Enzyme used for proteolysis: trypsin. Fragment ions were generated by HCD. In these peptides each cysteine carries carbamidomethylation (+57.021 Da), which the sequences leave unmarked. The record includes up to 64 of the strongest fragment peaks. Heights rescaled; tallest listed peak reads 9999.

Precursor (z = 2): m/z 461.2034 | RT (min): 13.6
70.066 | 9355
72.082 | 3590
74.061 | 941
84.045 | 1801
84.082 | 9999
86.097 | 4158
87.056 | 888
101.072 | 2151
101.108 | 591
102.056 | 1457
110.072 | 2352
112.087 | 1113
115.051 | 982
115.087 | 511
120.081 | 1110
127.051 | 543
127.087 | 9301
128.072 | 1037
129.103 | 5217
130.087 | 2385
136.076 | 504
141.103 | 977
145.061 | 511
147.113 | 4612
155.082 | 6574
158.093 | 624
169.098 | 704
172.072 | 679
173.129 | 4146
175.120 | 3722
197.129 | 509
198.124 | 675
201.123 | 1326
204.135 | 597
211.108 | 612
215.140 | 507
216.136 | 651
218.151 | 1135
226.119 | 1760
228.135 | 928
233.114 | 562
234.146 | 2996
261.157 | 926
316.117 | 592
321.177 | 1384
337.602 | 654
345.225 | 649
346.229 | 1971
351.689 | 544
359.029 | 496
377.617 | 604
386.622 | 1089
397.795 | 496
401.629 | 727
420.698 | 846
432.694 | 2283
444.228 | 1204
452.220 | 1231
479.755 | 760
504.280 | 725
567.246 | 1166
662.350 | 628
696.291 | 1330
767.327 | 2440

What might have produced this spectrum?
- GPAEDMSSK | 99%

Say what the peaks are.
147.113 = y1 | 234.146 = y2 | 321.177 = y3 | 452.220 = y4 | 567.246 = y5 | 696.291 = y6 | 767.327 = y7 | 432.694 = y8^2+ | 155.082 = b2 | 226.119 = b3 | 129.103 = y1-H2O | 130.087 = y1-NH3 | 216.136 = y2-H2O | 127.087 = a2 | 198.124 = a3 | 141.103 = internal-PA-CO | 169.098 = internal-PA | 316.117 = internal-AED | 70.066 = imm P | 84.045 = imm E-H2O | 84.082 = imm K-NH3 | 101.108 = imm K | 102.056 = imm E

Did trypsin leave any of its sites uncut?
Missed sites: 0.